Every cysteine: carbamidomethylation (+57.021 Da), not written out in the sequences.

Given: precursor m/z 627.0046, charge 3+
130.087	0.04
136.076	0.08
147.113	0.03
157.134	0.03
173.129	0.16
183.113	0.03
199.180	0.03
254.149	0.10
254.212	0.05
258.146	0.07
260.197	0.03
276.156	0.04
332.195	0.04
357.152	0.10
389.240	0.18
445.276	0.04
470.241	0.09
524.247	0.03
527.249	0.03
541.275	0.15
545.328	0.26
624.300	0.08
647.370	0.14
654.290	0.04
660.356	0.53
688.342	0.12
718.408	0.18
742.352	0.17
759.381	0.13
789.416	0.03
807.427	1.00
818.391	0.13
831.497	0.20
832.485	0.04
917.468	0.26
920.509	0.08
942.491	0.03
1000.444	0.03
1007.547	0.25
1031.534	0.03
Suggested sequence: NNQLAFALSLFN[+0.9840]GVLEK - 99%
Modifications: deamidation on N12; Error: +1.7 ppm; Explained intensity: 66%; Precursor neutral mass: 1877.992 Da
Annotated peaks: y1 = 147.113, y2 = 276.156, y3 = 389.240, y5 = 545.328, y6 = 660.356, y7 = 807.427, y8 = 920.509, y9 = 1007.547, b3 = 357.152, b4 = 470.241, b5 = 541.275, b6 = 688.342, b7 = 759.381, y1-NH3 = 130.087, y2-H2O = 258.146, y7-H2O = 789.416, b5-NH3 = 524.247, b7-NH3 = 742.352, LAF internal = 332.195

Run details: The sample: organism: Helicobacter pylori. Digestion of the proteins employed trypsin.